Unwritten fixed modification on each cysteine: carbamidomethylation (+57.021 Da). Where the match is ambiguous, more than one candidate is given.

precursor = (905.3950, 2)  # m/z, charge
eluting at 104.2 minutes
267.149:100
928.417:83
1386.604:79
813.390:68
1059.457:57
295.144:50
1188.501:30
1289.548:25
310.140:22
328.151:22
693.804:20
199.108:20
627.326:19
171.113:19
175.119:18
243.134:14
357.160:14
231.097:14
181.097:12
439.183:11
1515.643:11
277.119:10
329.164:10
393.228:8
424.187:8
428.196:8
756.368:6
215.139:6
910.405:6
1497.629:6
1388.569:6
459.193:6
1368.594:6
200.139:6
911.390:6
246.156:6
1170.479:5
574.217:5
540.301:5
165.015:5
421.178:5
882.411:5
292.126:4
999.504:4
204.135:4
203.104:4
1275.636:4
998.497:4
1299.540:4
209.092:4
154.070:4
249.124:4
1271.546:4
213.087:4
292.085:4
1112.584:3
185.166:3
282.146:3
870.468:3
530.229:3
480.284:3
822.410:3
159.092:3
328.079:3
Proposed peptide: FFEPTEMN[+0.9840]GESFFAR (almost certain, 99%)
Mods: deamidation on N8
Elemental formula: C83H112N18O26S
Mass error: +2.1 ppm
Matched intensity: 83%
Bond coverage: 12 of 14
From protein: AP-2 complex subunit alpha (101739513, A0A8R1WR37)
Location: 816-830
Species: Bombyx mori
Neutral mass: 1808.775 Da
Order not shown by the fragments: S11-F12
Explained peaks:
- 267.149: a2
- 928.417: y8
- 1386.604: y12
- 813.390: y7
- 1059.457: y9
- 295.144: b2
- 1188.501: y10
- 1289.548: y11
- 310.140: int(EPT-H2O)
- 328.151: int(EPT)
- 693.804: y12(2+)
- 199.108: int(PT)
- 627.326: y5
- 171.113: int(PT-CO)
- 175.119: y1
- 231.097: int(TE)
- 181.097: int(PT-H2O)
- 1515.643: y13
- 277.119: int(FE)
- 393.228: y3
- 424.187: b3
- 756.368: y6
- 910.405: y8-H2O
- 1497.629: y13-H2O
- 459.193: int(PTEM)
- 1368.594: y12-H2O
- 911.390: y8-NH3
- 246.156: y2
- 1170.479: y10-H2O
- 574.217: int(PTEMN[+0.9840])
- 203.104: int(TE-CO)
- 249.124: int(FE-CO)
- 1271.546: y11-H2O
- 213.087: int(TE-H2O)
- 530.229: y9(2+)

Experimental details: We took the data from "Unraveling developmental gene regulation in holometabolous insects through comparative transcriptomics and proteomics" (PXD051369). This sample is of Bombyx mori origin. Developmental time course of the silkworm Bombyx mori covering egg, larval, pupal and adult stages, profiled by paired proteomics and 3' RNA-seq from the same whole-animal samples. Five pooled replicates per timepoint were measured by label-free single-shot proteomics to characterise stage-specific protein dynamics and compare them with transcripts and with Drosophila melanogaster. Proteins were digested with trypsin. Instrument: Orbitrap Exploris 480 (fragmentation by HCD).